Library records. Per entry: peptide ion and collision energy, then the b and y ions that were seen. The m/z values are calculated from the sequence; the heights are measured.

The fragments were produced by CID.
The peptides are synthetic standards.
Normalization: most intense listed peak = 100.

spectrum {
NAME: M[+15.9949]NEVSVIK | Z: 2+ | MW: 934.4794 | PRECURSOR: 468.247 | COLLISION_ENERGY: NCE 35
mz	norm. int.	assignment
147.113	18	y1
223.652	1	y4++
260.197	39	y2
262.086	41	b2
273.186	1	y5++
359.265	17	y3
391.128	52	b3
446.297	91	y4
490.197	19	b4
545.366	100	y5
577.229	6	b5
674.408	71	y6
676.297	12	b6
788.451	21	y7
789.381	24	b7
}

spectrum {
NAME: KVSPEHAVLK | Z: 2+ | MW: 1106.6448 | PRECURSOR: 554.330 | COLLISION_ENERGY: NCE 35
mz	norm. int.	assignment
228.171	9	b2
260.197	12	y2
271.153	2	b5++
284.184	1	y5++
315.203	11	b3
339.682	2	b6++
359.265	2	y3
375.201	6	b7++
397.232	18	y7++
412.255	1	b4
424.735	14	b8++
430.302	7	y4
440.748	24	y8++
481.277	28	b9++
490.282	33	y9++
541.298	8	b5
567.361	12	y5
678.357	5	b6
696.404	4	y6
749.394	4	b7
793.457	52	y7
848.462	23	b8
880.489	100	y8
961.547	25	b9
979.557	45	y9
}

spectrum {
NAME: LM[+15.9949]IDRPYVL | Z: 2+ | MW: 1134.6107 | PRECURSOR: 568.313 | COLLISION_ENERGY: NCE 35
mz	norm. int.	assignment
231.170	6	y2
261.127	19	b2
323.173	1	b5++
324.197	1	y5++
374.211	7	b3
394.234	1	y3
438.253	2	y7++
453.231	15	b7++
489.238	35	b4
491.286	11	y4
502.765	100	b8++
511.771	13	y8++
645.339	11	b5
647.388	5	y5
742.392	1	b6
762.414	17	y6
875.499	55	y7
905.455	15	b7
1004.523	7	b8
1022.534	1	y8
}

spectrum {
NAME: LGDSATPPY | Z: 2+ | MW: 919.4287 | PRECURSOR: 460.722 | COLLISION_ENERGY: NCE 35
mz	norm. int.	assignment
171.113	1	b2
182.081	2	y1
279.134	9	y2
286.140	1	b3
373.172	1	b4
376.187	100	y3
444.209	68	b5
477.234	64	y4
545.257	71	b6
635.304	1	y6
642.309	4	b7
739.362	2	b8
750.330	1	y7
807.352	1	y8
}

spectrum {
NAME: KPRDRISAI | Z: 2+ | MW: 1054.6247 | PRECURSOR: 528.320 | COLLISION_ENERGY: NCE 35
mz	norm. int.	assignment
203.139	4	y2
226.155	4	b2
280.182	1	y5++
290.171	4	y3
327.196	24	b5++
382.256	18	b3
383.738	8	b6++
403.255	6	y4
415.746	35	y7++
427.254	14	b7++
464.272	66	y8++
497.283	100	b4
559.356	93	y5
653.384	4	b5
674.383	41	y6
766.468	1	b6
830.484	3	y7
927.537	1	y8
}

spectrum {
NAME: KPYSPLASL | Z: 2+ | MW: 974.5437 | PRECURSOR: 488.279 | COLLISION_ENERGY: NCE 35
mz	norm. int.	assignment
219.134	54	y2
226.155	4	b2
287.155	1	b5++
290.171	9	y3
343.697	1	b6++
379.216	7	b7++
389.218	8	b3
403.255	1	y4
422.732	56	b8++
476.250	14	b4
500.308	14	y5
573.303	1	b5
587.340	7	y6
686.387	34	b6
750.403	3	y7
757.424	100	b7
844.456	49	b8
847.456	1	y8
}

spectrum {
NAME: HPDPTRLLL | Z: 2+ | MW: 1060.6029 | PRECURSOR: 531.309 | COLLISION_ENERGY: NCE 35
mz	norm. int.	assignment
224.103	1	b4++
235.119	47	b2
245.186	9	y2
350.146	22	b3
352.677	1	b6++
356.739	11	y6++
358.270	2	y3
409.219	84	b7++
414.253	1	y7++
447.199	1	b4
462.779	100	y8++
465.761	64	b8++
514.371	32	y4
548.246	4	b5
615.419	1	y5
704.347	2	b6
712.472	86	y6
817.432	9	b7
827.499	47	y7
924.551	29	y8
930.516	6	b8
}

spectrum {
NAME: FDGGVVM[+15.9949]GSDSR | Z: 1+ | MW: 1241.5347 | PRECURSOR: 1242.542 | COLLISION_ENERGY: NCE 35
mz	norm. int.	assignment
377.146	1	b4
377.178	1	y3
464.210	1	y4
521.231	1	y5
575.282	1	b6
722.318	1	b7
866.371	1	b9
866.404	1	y8
980.447	100	y10
981.398	8	b10
1068.430	1	b11
}

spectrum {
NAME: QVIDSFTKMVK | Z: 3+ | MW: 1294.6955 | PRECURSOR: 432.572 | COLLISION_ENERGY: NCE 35
mz	norm. int.	assignment
147.113	2	y1
189.114	2	y3++
228.134	4	b2
246.181	1	y2
253.162	1	y4++
303.686	3	y5++
341.218	1	b3
377.220	9	y6++
377.222	9	y3
420.736	82	y7++
456.245	4	b4
460.248	1	b8++
478.250	100	y8++
505.317	2	y4
525.768	6	b9++
534.792	77	y9++
543.277	19	b5
575.302	2	b10++
584.326	4	y10++
606.364	3	y5
690.346	1	b6
753.433	1	y6
840.465	1	y7
919.488	1	b8
955.492	1	y8
}

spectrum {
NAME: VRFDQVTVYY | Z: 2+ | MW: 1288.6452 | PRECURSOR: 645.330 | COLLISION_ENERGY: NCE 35
mz	norm. int.	assignment
182.081	2	y1
256.177	1	b2
345.145	60	y2
373.203	1	b6++
403.245	1	b3
423.727	2	b7++
444.213	6	y3
473.261	11	b8++
518.272	4	b4
554.793	61	b9++
595.796	2	y9++
745.399	14	b6
772.388	1	y6
846.447	12	b7
887.415	1	y7
945.515	100	b8
1034.483	1	y8
1108.579	20	b9
}

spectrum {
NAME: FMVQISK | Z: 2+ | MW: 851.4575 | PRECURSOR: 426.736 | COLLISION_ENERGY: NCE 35
mz	norm. int.	assignment
147.113	1	y1
234.145	4	y2
238.147	1	y4++
279.116	28	b2
287.682	1	y5++
347.229	3	y3
353.202	1	y6++
378.185	4	b3
475.287	11	y4
506.243	1	b4
574.356	100	y5
619.327	3	b5
705.396	10	y6
706.359	4	b6
}

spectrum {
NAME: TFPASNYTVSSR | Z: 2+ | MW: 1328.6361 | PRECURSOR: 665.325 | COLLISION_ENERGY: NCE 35
mz	norm. int.	assignment
249.123	2	b2
262.151	1	y2
346.176	1	b3
349.183	2	y3
413.706	1	y7++
417.213	1	b4
448.251	1	y4
457.222	1	y8++
492.741	1	y9++
504.245	1	b5
541.267	100	y10++
549.299	1	y5
614.801	1	y11++
618.288	1	b6
712.362	1	y6
781.352	1	b7
826.405	1	y7
882.399	1	b8
913.437	2	y8
981.468	1	b9
984.474	1	y9
1068.500	1	b10
1081.527	10	y10
1155.532	1	b11
}

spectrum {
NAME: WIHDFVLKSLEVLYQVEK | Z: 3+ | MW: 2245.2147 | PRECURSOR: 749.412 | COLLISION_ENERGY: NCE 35
mz	norm. int.	assignment
219.118	1	b3++
276.155	2	y2
276.632	2	b4++
300.171	4	b2
350.166	1	b5++
375.224	7	y3
390.219	1	y6++
399.700	1	b6++
437.230	10	b3
456.242	1	b7++
503.282	9	y4
504.274	4	y8++
520.290	6	b8++
552.257	4	b4
563.806	10	b9++
604.332	2	y10++
620.348	12	b10++
666.346	55	y5
668.380	7	y11++
684.869	23	b11++
699.325	14	b5
724.922	11	y12++
734.403	33	b12++
774.456	3	y13++
779.430	30	y6
790.945	35	b13++
798.393	15	b6
847.990	21	y14++
872.477	13	b14++
878.498	36	y7
905.503	26	y15++
911.477	28	b7
936.506	13	b15++
974.033	100	y16++
986.041	8	b16++
1007.541	36	y8
1030.575	6	y17++
1039.572	8	b8
1050.562	17	b17++
1120.625	11	y9
1126.604	3	b9
1207.657	14	y10
1239.688	1	b10
1335.752	1	y11
1368.731	2	b11
1448.836	1	y12
1467.799	1	b12
1580.884	1	b13
1694.973	1	y14
1743.947	1	b14
1810.000	1	y15
}